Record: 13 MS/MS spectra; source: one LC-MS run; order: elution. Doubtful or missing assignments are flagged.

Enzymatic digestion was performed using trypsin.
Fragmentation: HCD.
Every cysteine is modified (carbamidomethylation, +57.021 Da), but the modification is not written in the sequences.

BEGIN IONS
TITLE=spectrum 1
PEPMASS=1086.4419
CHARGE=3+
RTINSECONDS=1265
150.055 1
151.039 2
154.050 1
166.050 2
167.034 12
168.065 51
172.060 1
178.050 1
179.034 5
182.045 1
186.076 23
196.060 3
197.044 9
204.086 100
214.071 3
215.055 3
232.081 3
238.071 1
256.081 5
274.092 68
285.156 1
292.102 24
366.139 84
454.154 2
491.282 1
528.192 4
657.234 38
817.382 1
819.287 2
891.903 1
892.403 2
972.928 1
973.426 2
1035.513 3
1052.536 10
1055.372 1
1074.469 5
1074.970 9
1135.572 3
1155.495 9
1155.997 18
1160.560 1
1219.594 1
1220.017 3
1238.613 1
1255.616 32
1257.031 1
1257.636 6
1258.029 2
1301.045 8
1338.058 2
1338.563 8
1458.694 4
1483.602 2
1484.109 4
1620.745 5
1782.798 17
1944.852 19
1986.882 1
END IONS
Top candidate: GINYN(+2204.77)SSVAK
Match probability: 90%
Observed mass: 3256.304 Da | Order not shown by the fragments: G1-N3, Y4-N5, S6-K10
Peaks accounted for: 491.282 [y5]; 285.156 [b3]; 817.382 [b8-H2O]; 168.065 [ox HexNAc-2H2O]; 186.076 [ox HexNAc-H2O]; 204.086 [ox HexNAc]; 274.092 [ox NeuAc-H2O]; 292.102 [ox NeuAc]; 366.139 [ox HexHexNAc]; 528.192 [ox Hex2HexNAc]; 657.234 [ox HexHexNAcNeuAc]; 891.903 [Y4^2]; 972.928 [Y5^2]; 1052.536 [Y0]; 1255.616 [Y1]; 1458.694 [Y2]; 1620.745 [Y3]; 1782.798 [Y4]; 1944.852 [Y5]; 892.403 [Y4^2 isotope]; 973.426 [Y5^2 isotope]

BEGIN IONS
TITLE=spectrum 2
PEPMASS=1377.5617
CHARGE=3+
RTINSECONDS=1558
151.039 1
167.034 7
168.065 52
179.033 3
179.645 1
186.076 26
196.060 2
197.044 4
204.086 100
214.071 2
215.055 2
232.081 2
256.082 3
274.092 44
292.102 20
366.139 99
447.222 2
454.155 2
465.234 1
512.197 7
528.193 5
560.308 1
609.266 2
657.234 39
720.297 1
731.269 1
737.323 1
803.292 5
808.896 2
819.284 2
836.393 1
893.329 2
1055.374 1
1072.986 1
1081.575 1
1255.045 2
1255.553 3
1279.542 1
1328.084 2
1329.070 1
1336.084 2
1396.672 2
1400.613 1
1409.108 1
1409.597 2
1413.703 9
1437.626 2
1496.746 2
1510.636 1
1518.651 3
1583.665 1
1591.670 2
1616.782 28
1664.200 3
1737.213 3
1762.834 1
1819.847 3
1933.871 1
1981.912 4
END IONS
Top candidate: ITYSIVQTN(+2715.96)CSK at M+1
Match probability: 90%
Observed mass: 4129.663 Da (M+1 peak) | Order not shown by the fragments: I1-S4, T8-K12
Peaks accounted for: 609.266 [y5]; 737.323 [y6]; 836.393 [y7]; 465.234 [b4]; 720.297 [y6-NH3]; 447.222 [b4-H2O]; 560.308 [b5-H2O]; 168.065 [ox HexNAc-2H2O]; 186.076 [ox HexNAc-H2O]; 204.086 [ox HexNAc]; 274.092 [ox NeuAc-H2O]; 292.102 [ox NeuAc]; 366.139 [ox HexHexNAc]; 512.197 [ox HexHexNAcFuc]; 528.193 [ox Hex2HexNAc]; 657.234 [ox HexHexNAcNeuAc]; 808.896 [Y1^2]; 1413.703 [Y0]; 1616.782 [Y1]; 1762.834 [Y1+Fuc]; 1819.847 [Y2]; 1981.912 [Y3]

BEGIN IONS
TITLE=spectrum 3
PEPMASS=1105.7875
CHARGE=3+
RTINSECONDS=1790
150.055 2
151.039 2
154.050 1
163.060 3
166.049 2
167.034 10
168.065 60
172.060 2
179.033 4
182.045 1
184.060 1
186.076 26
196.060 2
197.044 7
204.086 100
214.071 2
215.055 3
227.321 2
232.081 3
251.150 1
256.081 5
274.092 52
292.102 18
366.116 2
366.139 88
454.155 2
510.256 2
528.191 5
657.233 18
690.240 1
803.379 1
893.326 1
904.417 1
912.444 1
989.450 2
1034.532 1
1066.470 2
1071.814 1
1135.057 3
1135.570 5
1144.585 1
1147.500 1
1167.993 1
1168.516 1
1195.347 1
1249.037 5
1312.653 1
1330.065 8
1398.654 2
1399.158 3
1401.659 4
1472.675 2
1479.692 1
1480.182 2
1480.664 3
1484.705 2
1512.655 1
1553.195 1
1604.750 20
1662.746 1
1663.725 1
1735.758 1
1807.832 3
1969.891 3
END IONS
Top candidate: none found
Observed mass: 3314.341 Da

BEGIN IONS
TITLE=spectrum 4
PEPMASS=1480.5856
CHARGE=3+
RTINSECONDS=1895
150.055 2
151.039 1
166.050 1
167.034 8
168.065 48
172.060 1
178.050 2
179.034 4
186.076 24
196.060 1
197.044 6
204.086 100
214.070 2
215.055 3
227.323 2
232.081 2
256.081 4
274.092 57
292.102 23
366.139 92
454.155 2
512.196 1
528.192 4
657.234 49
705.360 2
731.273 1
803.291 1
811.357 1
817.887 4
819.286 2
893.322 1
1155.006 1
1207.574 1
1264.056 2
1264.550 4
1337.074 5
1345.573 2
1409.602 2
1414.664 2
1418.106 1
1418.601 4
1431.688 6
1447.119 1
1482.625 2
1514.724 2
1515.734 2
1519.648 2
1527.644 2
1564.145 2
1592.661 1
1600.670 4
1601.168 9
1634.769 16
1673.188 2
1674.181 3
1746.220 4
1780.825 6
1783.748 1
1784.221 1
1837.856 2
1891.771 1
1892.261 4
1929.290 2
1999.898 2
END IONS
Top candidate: unassigned
Observed mass: 4438.735 Da

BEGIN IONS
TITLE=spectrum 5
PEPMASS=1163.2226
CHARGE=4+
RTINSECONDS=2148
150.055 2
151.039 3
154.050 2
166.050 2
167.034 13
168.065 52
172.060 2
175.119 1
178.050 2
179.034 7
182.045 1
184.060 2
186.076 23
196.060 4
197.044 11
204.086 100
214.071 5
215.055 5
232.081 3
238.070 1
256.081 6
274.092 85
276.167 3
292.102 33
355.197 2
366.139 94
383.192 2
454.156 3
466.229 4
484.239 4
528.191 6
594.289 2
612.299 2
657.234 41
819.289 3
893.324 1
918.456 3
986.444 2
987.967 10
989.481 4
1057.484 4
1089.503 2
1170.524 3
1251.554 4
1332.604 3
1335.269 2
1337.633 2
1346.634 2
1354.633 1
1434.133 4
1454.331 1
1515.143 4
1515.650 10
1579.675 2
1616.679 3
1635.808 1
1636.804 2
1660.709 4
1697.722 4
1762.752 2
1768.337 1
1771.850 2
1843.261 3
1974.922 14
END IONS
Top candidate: VCQDCPLLAPLNDTR plus an N-glycan near 2878 Da; its composition is open
Match probability: 90%
Observed mass: 4648.861 Da
Peaks accounted for: 175.119 [y1]; 276.167 [y2]; 986.444 [b8]; 1057.484 [b9]; 168.065 [ox HexNAc-2H2O]; 186.076 [ox HexNAc-H2O]; 204.086 [ox HexNAc]; 274.092 [ox NeuAc-H2O]; 292.102 [ox NeuAc]; 366.139 [ox HexHexNAc]; 528.191 [ox Hex2HexNAc]; 657.234 [ox HexHexNAcNeuAc]; 987.967 [Y1^2]; 1089.503 [Y2^2]; 1170.524 [Y3^2]; 1251.554 [Y4^2]; 1332.604 [Y5^2]; 1771.850 [Y0]; 1974.922 [Y1]

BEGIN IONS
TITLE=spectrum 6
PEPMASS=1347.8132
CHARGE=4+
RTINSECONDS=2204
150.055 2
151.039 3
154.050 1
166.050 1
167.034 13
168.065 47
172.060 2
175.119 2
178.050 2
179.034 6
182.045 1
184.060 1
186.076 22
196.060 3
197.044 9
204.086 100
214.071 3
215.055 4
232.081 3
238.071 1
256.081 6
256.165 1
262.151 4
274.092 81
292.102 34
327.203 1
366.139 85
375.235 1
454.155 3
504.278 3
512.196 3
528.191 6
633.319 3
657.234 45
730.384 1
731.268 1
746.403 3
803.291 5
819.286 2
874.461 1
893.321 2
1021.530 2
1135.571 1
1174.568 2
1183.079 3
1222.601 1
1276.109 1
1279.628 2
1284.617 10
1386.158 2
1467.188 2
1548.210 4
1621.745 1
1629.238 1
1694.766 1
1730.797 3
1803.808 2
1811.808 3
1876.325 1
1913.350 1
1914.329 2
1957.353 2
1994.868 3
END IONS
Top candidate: AALAAFNAQNNGSNFQLEEISR with an N-glycan of about 3023 Da, composition not settled
Match probability: 90%
Observed mass: 5387.224 Da
Peaks accounted for: 175.119 [y1]; 262.151 [y2]; 375.235 [y3]; 504.278 [y4]; 633.319 [y5]; 746.403 [y6]; 874.461 [y7]; 1021.530 [y8]; 1135.571 [y9]; 1222.601 [y10]; 1279.628 [y11]; 256.165 [b3]; 327.203 [b4]; 730.384 [b8]; 1803.808 [y16-NH3]; 168.065 [ox HexNAc-2H2O]; 186.076 [ox HexNAc-H2O]; 204.086 [ox HexNAc]; 274.092 [ox NeuAc-H2O]; 292.102 [ox NeuAc]; 366.139 [ox HexHexNAc]; 528.191 [ox Hex2HexNAc]; 657.234 [ox HexHexNAcNeuAc]; 1183.079 [Y0^2]; 1284.617 [Y1^2]; 1386.158 [Y2^2]; 1467.188 [Y3^2]; 1548.210 [Y4^2]; 1629.238 [Y5^2]

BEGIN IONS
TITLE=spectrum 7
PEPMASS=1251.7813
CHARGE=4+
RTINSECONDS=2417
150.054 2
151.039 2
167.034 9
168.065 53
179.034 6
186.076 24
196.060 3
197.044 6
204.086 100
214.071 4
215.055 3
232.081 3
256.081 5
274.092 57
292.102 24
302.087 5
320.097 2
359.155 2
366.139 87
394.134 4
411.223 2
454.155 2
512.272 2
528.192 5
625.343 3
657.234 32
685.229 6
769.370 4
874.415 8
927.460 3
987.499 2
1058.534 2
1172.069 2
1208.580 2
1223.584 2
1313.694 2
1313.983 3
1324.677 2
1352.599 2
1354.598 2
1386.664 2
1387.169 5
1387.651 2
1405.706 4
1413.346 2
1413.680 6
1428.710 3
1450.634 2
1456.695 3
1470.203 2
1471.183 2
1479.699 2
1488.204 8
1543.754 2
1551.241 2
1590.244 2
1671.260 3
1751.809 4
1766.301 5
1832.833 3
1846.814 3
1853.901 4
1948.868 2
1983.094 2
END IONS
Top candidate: NISDGFDGIPDNVDAALALPAHSYSGR with an N-glycan of about 2232 Da, composition not settled
Match probability: 90%
Observed mass: 5003.096 Da
Peaks accounted for: 874.415 [y8]; 987.499 [y9]; 1058.534 [y10]; 1313.694 [y13]; 1428.710 [y14]; 1853.901 [y18]; 927.460 [y18^2]; 1172.069 [y23^2]; 168.065 [ox HexNAc-2H2O]; 186.076 [ox HexNAc-H2O]; 204.086 [ox HexNAc]; 366.139 [ox HexHexNAc]; 528.192 [ox Hex2HexNAc]; 1386.664 [Y0^2]; 1488.204 [Y1^2]; 1832.833 [Y5^2]; 1387.169 [Y0^2 isotope]

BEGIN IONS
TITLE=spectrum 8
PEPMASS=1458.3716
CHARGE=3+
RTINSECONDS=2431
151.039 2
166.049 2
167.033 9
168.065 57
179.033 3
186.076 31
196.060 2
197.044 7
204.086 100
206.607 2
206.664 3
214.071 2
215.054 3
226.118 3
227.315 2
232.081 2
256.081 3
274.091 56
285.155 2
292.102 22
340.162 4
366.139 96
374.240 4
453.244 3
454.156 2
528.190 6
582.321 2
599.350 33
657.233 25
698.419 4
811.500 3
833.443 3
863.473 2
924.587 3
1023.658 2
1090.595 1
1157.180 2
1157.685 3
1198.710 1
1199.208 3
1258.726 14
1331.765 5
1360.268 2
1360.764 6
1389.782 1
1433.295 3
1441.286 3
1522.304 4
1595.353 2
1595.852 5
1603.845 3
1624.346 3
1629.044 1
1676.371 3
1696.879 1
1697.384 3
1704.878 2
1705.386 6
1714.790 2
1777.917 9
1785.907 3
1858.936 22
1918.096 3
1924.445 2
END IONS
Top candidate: VGQLQLSHN(+2059.73)LSLVILVPQNLK
Match probability: 90%
Observed mass: 4372.093 Da | Order not shown by the fragments: V1-Q3, L4-H8, N9-L10, S11-L12, P17-Q18, N19-K21
Peaks accounted for: 374.240 [y3]; 599.350 [y5]; 698.419 [y6]; 811.500 [y7]; 924.587 [y8]; 1023.658 [y9]; 285.155 [b3]; 863.473 [b8]; 1090.595 [b10]; 1389.782 [b13]; 582.321 [y5-NH3]; 168.065 [ox HexNAc-2H2O]; 186.076 [ox HexNAc-H2O]; 204.086 [ox HexNAc]; 274.091 [ox NeuAc-H2O]; 292.102 [ox NeuAc]; 366.139 [ox HexHexNAc]; 528.190 [ox Hex2HexNAc]; 657.233 [ox HexHexNAcNeuAc]; 1157.180 [Y0^2]; 1258.726 [Y1^2]; 1331.765 [Y1+Fuc^2]; 1360.268 [Y2^2]; 1433.295 [Y2+Fuc^2]; 1441.286 [Y3^2]; 1522.304 [Y4^2]; 226.118 [internal-PQ]; 340.162 [internal-PQN]; 453.244 [internal-PQNL]; 1157.685 [Y0^2 isotope]; 1360.764 [Y2^2 isotope]

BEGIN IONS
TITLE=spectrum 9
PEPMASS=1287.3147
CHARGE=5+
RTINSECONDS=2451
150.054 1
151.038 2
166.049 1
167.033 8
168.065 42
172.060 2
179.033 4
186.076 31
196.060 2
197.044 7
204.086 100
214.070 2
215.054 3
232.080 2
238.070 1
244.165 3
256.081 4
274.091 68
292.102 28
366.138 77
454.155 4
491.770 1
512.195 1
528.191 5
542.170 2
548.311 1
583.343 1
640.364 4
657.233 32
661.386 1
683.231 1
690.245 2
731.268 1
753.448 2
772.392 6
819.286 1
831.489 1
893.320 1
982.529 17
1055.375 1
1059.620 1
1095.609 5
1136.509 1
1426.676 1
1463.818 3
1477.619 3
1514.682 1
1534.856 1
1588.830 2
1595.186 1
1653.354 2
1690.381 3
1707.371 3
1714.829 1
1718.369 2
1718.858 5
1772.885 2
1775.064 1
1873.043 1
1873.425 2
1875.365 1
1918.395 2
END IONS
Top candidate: no peptide assigned
Observed mass: 6431.537 Da

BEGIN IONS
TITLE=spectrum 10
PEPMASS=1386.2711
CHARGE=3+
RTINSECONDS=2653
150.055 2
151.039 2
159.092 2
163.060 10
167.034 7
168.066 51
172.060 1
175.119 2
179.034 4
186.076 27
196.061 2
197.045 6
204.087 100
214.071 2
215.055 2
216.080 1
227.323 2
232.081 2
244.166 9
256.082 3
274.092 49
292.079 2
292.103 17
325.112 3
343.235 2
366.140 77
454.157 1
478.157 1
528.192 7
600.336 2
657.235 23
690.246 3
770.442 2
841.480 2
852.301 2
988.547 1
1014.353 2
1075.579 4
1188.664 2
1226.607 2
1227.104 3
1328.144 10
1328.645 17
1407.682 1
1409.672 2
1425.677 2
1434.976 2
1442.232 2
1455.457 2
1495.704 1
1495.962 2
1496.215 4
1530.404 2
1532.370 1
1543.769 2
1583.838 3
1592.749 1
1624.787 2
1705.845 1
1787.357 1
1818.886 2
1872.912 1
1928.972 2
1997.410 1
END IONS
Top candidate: CMWSSALNSLNLSFAGLEQVPK, glycosylated (about 1705 Da of glycan, composition uncertain)
Match probability: 90%
Observed mass: 4155.791 Da
Peaks accounted for: 244.166 [y2]; 343.235 [y3]; 600.336 [y5]; 770.442 [y7]; 841.480 [y8]; 988.547 [y9]; 1075.579 [y10]; 1188.664 [y11]; 292.079 [b2]; 478.157 [b3]; 168.066 [ox HexNAc-2H2O]; 186.076 [ox HexNAc-H2O]; 204.087 [ox HexNAc]; 366.140 [ox HexHexNAc]; 528.192 [ox Hex2HexNAc]; 1226.607 [Y0^2]; 1328.144 [Y1^2]; 159.092 [imm W]; 1227.104 [Y0^2 isotope]; 1328.645 [Y1^2 isotope]

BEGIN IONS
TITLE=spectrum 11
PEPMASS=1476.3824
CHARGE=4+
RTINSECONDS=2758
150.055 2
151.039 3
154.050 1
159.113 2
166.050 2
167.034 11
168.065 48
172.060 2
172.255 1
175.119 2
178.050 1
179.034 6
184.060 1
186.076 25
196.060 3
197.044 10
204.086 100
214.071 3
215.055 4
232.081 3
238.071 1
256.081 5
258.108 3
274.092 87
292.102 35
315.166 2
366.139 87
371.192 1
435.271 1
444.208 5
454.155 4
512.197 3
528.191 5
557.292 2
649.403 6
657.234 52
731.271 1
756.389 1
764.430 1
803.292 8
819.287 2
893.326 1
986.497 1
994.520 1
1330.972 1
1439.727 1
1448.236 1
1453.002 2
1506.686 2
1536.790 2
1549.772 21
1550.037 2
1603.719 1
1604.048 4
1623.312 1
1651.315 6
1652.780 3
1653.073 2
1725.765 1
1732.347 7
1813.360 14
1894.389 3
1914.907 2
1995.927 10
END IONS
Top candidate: SVQEIQATFFYFTPN(+3007.06)KTEDTIFLR
Match probability: 90%
Observed mass: 5901.500 Da | Order not shown by the fragments: S1-Q3, Q6-A7, T8-K16, T17-E18, T20-I21, F22-L23
Peaks accounted for: 175.119 [y1]; 435.271 [y3]; 649.403 [y5]; 764.430 [y6]; 994.520 [y8]; 315.166 [b3]; 444.208 [b4]; 557.292 [b5]; 756.389 [b7]; 986.497 [b9-H2O]; 159.113 [a2]; 168.065 [ox HexNAc-2H2O]; 186.076 [ox HexNAc-H2O]; 204.086 [ox HexNAc]; 274.092 [ox NeuAc-H2O]; 292.102 [ox NeuAc]; 366.139 [ox HexHexNAc]; 512.197 [ox HexHexNAcFuc]; 528.191 [ox Hex2HexNAc]; 657.234 [ox HexHexNAcNeuAc]; 1448.236 [Y0^2]; 1549.772 [Y1^2]; 1651.315 [Y2^2]; 1732.347 [Y3^2]; 1813.360 [Y4^2]; 1894.389 [Y5^2]; 258.108 [internal-QE]; 371.192 [internal-QEI]

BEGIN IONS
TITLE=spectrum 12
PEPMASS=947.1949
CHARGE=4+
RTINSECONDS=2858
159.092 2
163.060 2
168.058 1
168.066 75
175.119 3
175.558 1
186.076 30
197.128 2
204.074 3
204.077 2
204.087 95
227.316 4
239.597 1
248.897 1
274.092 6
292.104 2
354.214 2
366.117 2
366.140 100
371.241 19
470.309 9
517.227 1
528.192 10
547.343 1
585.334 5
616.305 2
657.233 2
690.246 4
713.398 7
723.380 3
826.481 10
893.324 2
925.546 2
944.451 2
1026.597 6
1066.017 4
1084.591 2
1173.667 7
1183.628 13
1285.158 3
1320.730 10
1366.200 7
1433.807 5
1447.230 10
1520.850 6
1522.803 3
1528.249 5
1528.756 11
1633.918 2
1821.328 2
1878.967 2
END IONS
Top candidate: VSNQTLSLFFTVLQDVPVR carrying about 1623 Da of N-glycan of unsettled composition
Match probability: 90%
Observed mass: 3784.750 Da
Peaks accounted for: 175.119 [y1]; 371.241 [y3]; 470.309 [y4]; 585.334 [y5]; 713.398 [y6]; 826.481 [y7]; 925.546 [y8]; 1026.597 [y9]; 1173.667 [y10]; 1320.730 [y11]; 1433.807 [y12]; 1520.850 [y13]; 1633.918 [y14]; 354.214 [y3-NH3]; 168.066 [ox HexNAc-2H2O]; 186.076 [ox HexNAc-H2O]; 204.087 [ox HexNAc]; 366.140 [ox HexHexNAc]; 528.192 [ox Hex2HexNAc]; 1183.628 [Y1^2]; 1285.158 [Y2^2]; 1366.200 [Y3^2]; 1447.230 [Y4^2]; 1528.249 [Y5^2]; 197.128 [internal-VP]; 1528.756 [Y5^2 isotope]

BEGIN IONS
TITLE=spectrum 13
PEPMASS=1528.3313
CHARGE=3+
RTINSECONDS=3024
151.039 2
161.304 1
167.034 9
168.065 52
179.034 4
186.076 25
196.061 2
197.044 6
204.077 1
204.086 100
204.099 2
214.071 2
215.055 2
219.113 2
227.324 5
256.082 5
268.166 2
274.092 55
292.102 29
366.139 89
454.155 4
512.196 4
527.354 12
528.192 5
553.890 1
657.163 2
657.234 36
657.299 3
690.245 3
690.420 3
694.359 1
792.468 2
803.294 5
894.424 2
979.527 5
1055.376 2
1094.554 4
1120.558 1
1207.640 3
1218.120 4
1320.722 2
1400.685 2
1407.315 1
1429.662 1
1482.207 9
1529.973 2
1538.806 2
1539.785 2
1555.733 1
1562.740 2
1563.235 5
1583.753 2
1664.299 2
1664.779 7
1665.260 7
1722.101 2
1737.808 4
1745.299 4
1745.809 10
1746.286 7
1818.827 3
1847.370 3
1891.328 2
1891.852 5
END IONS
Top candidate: AFITN(+2350.83)FSMIIDGMTYPGIIK
Match probability: 90%
Observed mass: 4581.972 Da | Order not shown by the fragments: A1-F2, I3-F6, S7-M8, G12-T14, P16-K20
Peaks accounted for: 527.354 [y5]; 690.420 [y6]; 979.527 [y9]; 1094.554 [y10]; 1207.640 [y11]; 1320.722 [y12]; 1538.806 [y14]; 219.113 [b2]; 694.359 [b6]; 894.424 [b8-H2O]; 168.065 [ox HexNAc-2H2O]; 186.076 [ox HexNAc-H2O]; 204.086 [ox HexNAc]; 274.092 [ox NeuAc-H2O]; 292.102 [ox NeuAc]; 366.139 [ox HexHexNAc]; 512.196 [ox HexHexNAcFuc]; 528.192 [ox Hex2HexNAc]; 657.234 [ox HexHexNAcNeuAc]; 1218.120 [Y1^2]; 1400.685 [Y3^2]; 1562.740 [Y5^2]; 268.166 [internal-PGI]; 1563.235 [Y5^2 isotope]